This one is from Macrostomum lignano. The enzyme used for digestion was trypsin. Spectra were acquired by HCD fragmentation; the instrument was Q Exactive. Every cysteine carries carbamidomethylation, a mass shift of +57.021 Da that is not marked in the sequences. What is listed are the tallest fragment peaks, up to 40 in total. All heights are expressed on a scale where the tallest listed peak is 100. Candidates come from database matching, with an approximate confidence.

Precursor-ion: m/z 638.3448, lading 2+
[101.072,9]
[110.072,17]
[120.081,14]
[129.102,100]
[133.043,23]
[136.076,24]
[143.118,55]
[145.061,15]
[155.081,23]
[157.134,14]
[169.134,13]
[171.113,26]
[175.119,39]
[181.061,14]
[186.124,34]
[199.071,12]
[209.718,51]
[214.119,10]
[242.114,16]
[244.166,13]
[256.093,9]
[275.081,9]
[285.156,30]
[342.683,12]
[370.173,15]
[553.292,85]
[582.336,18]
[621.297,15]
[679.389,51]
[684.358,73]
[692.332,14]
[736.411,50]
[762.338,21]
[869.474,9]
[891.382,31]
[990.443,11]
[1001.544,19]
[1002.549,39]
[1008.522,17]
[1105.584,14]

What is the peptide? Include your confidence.
AVPGSQGPPPNVR (99%)

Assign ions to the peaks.
553.292	y11++
143.118	a2+
679.389	y6+
736.411	y7+
175.119	y1+
171.113	b2+
582.336	y5+
1008.522	y10+
242.114	int. PGS
370.173	int. PGSQ
1105.584	y11+
101.072	Q immonium

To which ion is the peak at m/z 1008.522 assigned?
The identity of the m/z 1008.522 peak is y10+: the last 10 residues (GSQGPPPNVR), charge 1+.

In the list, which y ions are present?
y1, y5, y6, y7, y10 and y11.

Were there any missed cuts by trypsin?
Zero.

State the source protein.
Calponin-homology (CH) domain-containing protein (A0A1I8ITU4), residues 394 to 406; number of other genes with the same peptide: 1.